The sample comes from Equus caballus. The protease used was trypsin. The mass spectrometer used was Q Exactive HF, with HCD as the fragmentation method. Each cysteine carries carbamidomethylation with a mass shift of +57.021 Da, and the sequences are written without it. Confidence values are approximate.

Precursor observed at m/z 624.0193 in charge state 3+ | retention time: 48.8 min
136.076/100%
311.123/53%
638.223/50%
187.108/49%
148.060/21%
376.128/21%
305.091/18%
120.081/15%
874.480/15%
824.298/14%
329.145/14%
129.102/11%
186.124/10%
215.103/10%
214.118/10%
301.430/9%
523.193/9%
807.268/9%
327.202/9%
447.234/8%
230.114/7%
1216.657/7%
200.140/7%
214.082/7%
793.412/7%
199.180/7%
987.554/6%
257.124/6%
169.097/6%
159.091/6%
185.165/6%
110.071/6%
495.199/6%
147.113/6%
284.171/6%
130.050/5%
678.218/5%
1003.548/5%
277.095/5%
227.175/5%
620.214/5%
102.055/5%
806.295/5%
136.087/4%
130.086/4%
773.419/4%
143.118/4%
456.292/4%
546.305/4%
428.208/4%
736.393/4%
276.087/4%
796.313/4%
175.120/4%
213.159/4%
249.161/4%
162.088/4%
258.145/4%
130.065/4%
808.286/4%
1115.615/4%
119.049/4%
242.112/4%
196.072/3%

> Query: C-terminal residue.
K, lysine.

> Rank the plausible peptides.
{"DVNVLLTQITNLVYHK": 0.99}

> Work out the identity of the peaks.
136.076: imm. Y
187.108: a2
874.480: y7
329.145: b3
129.102: y1-H2O
215.103: b2
327.202: int NVL
447.234: y3
1216.657: y10
987.554: y8
110.071: imm. H
147.113: y1
284.171: y2
130.086: y1-NH3
773.419: y6
546.305: y4
428.208: b4
1115.615: y9

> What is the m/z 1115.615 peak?
The m/z 1115.615 peak is y9, meaning the last 9 residues (QITNLVYHK), charge 1+.

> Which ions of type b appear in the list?
b2, b3 and b4.

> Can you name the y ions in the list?
y1, y2, y3, y4, y6, y7, y8, y9 and y10.